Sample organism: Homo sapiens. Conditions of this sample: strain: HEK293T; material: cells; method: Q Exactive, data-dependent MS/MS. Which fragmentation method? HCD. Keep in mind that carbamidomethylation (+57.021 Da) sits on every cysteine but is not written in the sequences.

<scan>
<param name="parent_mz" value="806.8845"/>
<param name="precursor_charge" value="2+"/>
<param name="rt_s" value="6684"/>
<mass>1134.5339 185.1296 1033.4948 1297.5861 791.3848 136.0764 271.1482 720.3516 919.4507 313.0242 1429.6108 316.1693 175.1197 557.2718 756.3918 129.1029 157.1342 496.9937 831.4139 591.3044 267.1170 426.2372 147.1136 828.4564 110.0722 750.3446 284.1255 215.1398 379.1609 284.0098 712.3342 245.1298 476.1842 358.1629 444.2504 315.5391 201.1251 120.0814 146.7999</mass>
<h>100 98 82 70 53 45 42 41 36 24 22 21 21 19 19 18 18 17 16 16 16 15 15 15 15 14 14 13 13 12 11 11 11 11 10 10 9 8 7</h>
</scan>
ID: LAMYTNQAEQCRK, probability 0.99
Modified residues: only the fixed ones; Formula: C66H109N21O22S2; Precursor error: +2.9 ppm; Bonds covered: 10 of 12; Taxon: Homo sapiens; Measured neutral mass: 1611.754 Da; Order not shown by the fragments: Q10-R12
Peak labels: 129.10 (y1-H2O), 136.08 (Imm-Y), 147.11 (y1), 157.13 (a2), 185.13 (b2), 316.17 (b3), 379.16 (int YTN), 591.30 (y4), 720.35 (y5), 750.34 (y12 2+), 791.38 (y6), 919.45 (y7), 1033.49 (y8), 1134.53 (y9), 1297.59 (y10)